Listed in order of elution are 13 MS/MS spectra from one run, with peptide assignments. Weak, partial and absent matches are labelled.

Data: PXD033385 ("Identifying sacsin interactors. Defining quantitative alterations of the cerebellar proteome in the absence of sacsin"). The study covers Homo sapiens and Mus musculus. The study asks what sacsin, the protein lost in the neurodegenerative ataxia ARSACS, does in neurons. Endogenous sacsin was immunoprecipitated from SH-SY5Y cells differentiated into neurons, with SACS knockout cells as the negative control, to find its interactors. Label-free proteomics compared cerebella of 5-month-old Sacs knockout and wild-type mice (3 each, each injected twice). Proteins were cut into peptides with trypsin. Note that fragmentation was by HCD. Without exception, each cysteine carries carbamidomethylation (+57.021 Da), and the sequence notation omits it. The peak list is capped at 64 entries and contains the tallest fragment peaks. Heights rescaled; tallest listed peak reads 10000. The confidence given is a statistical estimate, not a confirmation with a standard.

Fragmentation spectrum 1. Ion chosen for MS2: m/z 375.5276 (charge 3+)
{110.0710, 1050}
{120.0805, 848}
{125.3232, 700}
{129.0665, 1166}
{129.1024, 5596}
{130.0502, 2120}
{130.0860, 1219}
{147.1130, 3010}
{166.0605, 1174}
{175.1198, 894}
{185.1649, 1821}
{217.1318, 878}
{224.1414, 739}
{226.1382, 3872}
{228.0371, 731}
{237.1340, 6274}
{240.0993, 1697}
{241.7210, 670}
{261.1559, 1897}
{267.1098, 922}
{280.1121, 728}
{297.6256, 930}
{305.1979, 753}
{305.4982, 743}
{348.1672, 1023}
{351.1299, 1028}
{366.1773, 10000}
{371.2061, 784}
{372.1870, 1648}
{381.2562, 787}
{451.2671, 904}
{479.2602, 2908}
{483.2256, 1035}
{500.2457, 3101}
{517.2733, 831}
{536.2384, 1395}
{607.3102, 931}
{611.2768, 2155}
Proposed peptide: VHELEQQNK
Certainty: fairly confident
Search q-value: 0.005
Fragment matches:
ion	m/z
immonium H	110.07
y1-H2O	129.10
y1-NH3	130.09
y1	147.11
b2	237.13
y2	261.16
internal-HE	267.11
b3-H2O	348.17
b3	366.18
y3-H2O	371.21
y3-NH3	372.19
a4	451.27
b4	479.26
y4-NH3	500.25
y4	517.27

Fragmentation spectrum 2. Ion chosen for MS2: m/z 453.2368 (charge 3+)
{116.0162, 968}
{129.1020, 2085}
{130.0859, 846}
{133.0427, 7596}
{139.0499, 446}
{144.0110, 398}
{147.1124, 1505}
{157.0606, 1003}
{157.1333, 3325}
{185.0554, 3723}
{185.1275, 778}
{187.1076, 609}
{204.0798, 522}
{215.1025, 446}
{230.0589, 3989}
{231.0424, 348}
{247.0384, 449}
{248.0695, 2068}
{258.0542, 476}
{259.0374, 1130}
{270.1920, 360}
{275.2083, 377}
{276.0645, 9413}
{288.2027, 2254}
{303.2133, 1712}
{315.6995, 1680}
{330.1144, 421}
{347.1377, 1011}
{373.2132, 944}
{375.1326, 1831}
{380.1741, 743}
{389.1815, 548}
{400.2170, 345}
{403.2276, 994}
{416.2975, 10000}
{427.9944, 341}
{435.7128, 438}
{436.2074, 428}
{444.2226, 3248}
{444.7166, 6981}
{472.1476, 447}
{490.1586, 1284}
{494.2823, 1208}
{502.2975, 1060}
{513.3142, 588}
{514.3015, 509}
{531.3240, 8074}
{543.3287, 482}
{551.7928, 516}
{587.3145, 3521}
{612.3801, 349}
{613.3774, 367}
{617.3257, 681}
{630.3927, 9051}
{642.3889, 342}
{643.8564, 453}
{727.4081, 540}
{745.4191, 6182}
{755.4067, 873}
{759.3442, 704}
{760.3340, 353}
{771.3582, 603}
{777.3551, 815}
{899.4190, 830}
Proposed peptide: no reliable match

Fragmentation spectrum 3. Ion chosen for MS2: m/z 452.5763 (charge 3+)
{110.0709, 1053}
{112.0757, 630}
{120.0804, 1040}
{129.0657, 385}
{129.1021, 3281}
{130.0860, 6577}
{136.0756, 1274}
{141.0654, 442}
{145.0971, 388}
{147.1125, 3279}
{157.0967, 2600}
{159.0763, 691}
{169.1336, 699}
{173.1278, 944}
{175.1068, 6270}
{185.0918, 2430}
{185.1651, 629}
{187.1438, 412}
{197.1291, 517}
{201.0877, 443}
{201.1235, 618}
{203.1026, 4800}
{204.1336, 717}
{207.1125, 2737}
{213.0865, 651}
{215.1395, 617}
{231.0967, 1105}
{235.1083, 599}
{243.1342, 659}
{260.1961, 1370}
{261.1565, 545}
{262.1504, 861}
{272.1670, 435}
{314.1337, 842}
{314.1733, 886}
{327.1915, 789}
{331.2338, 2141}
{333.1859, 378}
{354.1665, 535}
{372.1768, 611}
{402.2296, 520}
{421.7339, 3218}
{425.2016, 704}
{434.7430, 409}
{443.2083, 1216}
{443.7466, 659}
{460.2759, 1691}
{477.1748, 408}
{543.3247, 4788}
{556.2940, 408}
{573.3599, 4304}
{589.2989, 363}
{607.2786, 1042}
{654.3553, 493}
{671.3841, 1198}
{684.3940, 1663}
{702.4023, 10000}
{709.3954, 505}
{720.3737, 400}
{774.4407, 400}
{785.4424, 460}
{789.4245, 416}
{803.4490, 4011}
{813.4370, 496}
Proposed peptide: IAELEKTSAEHK
Certainty: doubtful
Other contenders: FQRTNQSSFLK (doubtful)
Another sequence also explains some of the peaks.
Fragment matches, taking the likeliest candidate:
ion	m/z
immonium H	110.07
y1-H2O	129.10
y1-NH3	130.09
y1	147.11
y3²⁺	207.11
b3	314.17
b5	556.29
b6	684.39
b7	785.44
Further peaks fit a co-eluting peptide: TTELEALK (2+), giving b2 203.10, y2 260.20, y3 331.23, y4 460.28, y5 573.36, y6 702.40, y7 803.45

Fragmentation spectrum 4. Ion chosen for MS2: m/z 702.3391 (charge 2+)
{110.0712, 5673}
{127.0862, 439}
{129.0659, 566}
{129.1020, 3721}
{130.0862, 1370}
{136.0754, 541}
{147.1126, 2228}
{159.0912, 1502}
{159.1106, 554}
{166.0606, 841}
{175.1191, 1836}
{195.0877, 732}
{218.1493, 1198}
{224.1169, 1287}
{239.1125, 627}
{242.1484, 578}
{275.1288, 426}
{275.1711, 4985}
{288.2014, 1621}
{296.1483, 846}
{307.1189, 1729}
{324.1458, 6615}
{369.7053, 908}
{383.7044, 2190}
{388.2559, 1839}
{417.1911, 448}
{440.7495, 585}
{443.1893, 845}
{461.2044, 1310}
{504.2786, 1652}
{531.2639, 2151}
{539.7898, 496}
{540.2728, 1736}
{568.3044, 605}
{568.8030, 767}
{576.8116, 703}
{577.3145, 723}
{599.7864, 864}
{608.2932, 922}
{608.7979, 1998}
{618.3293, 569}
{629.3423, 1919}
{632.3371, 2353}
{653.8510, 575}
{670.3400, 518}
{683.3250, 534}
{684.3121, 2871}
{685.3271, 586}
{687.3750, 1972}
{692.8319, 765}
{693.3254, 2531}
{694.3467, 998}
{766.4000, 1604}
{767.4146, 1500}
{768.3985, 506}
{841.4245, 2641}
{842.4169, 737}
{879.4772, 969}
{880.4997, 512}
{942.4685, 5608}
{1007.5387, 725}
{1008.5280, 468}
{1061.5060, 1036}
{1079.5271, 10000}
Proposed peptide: unassigned

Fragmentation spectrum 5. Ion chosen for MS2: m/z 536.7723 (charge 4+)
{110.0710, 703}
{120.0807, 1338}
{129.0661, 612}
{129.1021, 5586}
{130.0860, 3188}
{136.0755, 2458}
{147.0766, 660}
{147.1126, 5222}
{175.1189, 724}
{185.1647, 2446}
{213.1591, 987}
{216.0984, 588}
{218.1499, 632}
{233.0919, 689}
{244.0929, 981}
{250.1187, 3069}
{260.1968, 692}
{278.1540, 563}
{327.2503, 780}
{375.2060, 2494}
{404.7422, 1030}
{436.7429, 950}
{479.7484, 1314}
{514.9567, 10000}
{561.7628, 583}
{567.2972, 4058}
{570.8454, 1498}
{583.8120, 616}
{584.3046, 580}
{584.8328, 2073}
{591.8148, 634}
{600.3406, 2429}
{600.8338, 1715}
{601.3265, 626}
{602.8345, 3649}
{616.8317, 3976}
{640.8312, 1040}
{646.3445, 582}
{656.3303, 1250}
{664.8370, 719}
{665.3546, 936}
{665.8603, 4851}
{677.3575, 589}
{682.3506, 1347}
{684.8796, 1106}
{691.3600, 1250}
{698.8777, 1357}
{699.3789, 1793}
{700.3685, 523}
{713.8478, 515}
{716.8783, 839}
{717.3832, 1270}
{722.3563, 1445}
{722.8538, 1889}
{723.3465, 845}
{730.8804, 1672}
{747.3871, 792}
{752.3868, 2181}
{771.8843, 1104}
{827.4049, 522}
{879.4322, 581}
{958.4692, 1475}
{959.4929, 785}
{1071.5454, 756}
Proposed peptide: VISSSQVDQEIGFNRHEAK
Certainty: confident
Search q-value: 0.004; From protein: E3 ubiquitin-protein ligase Praja-2 (Pja2, Q80U04)
Fragment matches:
ion	m/z
immonium H	110.07
immonium F	120.08
y1-H2O	129.10
y1-NH3	130.09
y1	147.11
a2	185.16
b2	213.16
y2	218.15
y8²⁺	479.75
b6-H2O	584.30
y11-NH3²⁺	656.33
y11²⁺	664.84
y12-NH3²⁺	713.85
y12²⁺	722.36
y12²⁺ M+1	722.85
y13²⁺	771.88
y14-NH3²⁺	827.40
y15²⁺	879.43

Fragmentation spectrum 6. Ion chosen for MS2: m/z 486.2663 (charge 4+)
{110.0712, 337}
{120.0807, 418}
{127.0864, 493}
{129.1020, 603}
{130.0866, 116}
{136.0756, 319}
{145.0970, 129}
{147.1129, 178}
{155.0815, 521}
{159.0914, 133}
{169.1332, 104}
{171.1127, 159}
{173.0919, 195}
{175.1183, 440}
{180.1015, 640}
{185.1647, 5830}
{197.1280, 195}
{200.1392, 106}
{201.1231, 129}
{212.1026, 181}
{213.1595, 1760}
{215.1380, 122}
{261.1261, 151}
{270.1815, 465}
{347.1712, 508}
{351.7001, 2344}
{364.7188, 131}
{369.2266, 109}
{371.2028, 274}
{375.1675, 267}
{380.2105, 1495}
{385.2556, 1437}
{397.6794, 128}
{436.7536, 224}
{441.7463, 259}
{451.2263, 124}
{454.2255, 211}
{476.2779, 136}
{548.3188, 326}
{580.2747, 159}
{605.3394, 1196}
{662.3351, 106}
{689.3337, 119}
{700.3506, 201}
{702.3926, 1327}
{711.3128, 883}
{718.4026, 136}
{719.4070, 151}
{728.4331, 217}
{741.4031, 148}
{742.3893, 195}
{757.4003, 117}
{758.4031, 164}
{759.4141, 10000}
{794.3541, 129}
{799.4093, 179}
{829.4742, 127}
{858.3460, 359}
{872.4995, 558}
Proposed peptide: unassigned
A peptide near this m/z would explain some peaks: VIGPGYPIR (2+), giving y1 175.12, b2 213.16, b3 270.18, y3 385.26, y4 548.32, y5 605.34, y6 702.39, y7 759.41, y8 872.50

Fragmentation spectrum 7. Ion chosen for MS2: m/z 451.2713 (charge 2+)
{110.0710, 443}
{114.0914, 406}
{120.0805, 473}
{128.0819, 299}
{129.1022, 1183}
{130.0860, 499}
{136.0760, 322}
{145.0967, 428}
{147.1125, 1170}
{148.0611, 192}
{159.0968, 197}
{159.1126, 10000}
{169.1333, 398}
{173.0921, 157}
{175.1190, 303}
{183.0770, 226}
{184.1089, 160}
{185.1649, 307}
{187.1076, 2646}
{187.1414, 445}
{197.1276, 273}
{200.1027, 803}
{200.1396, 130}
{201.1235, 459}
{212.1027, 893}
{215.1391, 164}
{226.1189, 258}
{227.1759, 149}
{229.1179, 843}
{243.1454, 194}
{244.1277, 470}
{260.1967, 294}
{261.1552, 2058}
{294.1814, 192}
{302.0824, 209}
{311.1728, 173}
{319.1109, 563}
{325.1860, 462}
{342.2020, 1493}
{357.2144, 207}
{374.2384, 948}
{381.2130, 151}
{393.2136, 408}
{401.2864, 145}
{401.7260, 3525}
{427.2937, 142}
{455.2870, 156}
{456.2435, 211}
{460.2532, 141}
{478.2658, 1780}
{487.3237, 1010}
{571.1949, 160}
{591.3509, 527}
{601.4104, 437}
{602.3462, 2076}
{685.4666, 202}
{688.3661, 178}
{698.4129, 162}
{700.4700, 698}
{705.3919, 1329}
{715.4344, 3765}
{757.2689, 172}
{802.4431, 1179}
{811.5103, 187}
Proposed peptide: SVIDIINK
Certainty: fairly confident
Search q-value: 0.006
Fragment matches:
ion	m/z
y1-H2O	129.10
y1-NH3	130.09
y1	147.11
a2	159.11
b2	187.11
internal-ID-CO	201.12
internal-II	227.18
internal-ID	229.12
y2-H2O	243.15
y2-NH3	244.13
y2	261.16
internal-IDI	342.20
y3-NH3	357.21
y3	374.24
internal-IDII	455.29
internal-DIIN	456.24
y4	487.32
y5	602.35
y6-NH3	698.41
y6	715.43
Further peaks fit a co-eluting peptide: VPNLPSFK (2+), giving b2 197.13, y2 294.18, b3 311.17, y3 381.21, y4 478.27, y5 591.35, y6 705.39, y7 802.44

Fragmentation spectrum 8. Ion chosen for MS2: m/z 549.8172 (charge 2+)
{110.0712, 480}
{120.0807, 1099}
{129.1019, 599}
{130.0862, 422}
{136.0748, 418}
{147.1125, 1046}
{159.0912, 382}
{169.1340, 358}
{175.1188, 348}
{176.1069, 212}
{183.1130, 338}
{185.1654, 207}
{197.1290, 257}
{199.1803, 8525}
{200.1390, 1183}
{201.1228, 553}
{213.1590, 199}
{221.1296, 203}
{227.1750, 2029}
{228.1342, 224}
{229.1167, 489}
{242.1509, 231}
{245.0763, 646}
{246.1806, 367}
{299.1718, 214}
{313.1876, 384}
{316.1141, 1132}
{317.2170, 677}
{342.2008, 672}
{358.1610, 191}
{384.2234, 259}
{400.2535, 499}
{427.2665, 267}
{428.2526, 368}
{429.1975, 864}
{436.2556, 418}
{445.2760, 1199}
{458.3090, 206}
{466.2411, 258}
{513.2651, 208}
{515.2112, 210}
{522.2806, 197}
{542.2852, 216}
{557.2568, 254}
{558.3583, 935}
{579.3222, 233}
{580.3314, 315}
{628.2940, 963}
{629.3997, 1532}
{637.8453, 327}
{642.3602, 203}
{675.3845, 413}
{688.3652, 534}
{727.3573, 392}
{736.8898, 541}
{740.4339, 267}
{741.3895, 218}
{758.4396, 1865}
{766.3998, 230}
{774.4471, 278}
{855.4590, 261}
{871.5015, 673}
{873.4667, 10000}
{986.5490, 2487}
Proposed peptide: no reliable match

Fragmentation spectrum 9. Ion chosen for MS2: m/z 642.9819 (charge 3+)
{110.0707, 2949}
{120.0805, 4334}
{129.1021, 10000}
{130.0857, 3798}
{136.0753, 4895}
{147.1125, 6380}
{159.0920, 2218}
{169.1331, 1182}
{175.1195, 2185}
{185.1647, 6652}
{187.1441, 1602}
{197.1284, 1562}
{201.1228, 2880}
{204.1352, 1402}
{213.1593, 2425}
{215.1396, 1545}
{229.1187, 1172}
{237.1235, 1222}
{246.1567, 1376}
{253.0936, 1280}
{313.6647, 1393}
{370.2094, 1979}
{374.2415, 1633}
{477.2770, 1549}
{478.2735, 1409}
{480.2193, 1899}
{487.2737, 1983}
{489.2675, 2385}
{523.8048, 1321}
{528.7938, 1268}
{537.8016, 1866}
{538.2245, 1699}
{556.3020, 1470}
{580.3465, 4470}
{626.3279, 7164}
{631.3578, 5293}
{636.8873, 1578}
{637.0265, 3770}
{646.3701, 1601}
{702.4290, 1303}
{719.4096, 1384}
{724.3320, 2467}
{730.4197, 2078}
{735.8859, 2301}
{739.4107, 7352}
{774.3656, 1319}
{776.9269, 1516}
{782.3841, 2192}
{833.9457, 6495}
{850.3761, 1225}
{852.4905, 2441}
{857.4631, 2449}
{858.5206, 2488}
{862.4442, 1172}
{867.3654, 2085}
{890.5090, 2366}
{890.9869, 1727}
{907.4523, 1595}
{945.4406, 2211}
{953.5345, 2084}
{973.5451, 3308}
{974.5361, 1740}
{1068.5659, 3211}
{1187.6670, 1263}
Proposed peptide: unassigned

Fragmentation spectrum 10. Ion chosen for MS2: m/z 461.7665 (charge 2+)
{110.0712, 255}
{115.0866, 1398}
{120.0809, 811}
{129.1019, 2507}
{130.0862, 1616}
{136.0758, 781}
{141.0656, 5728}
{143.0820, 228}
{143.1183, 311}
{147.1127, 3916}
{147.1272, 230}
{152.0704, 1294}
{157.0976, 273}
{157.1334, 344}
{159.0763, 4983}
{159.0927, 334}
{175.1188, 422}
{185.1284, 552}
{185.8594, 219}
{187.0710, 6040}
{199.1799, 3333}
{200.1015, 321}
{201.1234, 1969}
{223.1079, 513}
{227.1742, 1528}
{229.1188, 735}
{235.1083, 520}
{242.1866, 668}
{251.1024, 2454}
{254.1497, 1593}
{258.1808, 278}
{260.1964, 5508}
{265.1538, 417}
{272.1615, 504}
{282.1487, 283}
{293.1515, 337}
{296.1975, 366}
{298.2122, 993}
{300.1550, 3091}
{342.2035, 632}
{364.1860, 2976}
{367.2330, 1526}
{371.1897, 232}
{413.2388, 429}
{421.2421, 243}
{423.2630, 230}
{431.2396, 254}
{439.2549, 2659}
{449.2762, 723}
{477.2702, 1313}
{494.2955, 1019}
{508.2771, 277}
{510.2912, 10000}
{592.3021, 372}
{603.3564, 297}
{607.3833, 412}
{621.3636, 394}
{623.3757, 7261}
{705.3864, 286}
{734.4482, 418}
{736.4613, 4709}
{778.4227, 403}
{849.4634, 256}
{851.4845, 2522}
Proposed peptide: no peptide assigned

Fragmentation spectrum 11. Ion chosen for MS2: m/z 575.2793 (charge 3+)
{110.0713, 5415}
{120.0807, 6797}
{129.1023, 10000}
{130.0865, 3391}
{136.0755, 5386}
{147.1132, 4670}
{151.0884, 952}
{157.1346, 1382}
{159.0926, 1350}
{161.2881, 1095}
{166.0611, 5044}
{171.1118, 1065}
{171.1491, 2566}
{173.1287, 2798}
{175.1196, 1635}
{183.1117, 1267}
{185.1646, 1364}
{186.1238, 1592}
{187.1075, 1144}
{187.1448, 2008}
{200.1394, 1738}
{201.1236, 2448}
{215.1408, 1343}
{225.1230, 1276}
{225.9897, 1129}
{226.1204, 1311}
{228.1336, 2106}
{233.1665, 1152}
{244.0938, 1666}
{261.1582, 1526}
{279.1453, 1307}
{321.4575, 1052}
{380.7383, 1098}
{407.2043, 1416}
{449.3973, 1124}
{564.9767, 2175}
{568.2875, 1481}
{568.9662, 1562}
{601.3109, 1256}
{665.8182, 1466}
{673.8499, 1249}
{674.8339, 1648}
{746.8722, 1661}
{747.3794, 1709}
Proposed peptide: unknown

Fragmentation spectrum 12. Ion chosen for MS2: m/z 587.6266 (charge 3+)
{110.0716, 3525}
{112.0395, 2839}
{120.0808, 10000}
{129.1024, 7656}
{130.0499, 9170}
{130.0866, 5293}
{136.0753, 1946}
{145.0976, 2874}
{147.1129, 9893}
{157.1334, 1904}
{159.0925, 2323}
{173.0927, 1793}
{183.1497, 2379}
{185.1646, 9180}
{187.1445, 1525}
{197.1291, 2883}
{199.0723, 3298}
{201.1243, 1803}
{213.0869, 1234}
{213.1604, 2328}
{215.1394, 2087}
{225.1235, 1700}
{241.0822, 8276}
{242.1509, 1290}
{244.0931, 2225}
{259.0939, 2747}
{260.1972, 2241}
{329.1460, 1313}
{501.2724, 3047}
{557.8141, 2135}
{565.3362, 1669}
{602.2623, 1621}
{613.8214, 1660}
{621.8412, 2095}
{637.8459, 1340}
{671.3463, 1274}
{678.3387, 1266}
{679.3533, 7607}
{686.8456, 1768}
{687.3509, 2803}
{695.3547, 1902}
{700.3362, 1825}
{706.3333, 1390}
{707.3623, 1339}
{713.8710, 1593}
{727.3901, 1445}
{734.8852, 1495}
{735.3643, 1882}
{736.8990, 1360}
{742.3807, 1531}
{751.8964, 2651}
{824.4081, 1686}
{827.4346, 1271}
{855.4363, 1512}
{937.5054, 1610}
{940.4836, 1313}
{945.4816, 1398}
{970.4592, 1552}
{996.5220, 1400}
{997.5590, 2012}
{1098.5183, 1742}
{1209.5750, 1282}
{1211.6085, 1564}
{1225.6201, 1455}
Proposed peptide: no confident match

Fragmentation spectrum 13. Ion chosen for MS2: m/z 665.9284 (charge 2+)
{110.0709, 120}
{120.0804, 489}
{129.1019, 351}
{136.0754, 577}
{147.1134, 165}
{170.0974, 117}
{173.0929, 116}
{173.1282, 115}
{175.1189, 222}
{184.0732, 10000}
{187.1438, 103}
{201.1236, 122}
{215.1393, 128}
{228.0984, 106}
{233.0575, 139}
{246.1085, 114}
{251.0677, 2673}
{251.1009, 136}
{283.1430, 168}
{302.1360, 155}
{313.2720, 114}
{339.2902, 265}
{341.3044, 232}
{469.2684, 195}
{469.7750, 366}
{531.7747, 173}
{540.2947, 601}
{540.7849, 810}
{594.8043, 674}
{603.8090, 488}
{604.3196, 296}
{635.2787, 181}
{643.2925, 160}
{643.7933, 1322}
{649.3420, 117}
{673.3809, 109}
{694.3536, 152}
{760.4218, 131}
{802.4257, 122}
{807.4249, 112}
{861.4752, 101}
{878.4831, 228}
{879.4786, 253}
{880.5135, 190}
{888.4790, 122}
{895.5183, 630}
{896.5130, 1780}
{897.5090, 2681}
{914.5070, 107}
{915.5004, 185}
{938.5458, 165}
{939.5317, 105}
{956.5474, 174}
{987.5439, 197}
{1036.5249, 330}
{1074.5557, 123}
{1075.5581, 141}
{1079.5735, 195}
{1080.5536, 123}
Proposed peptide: unassigned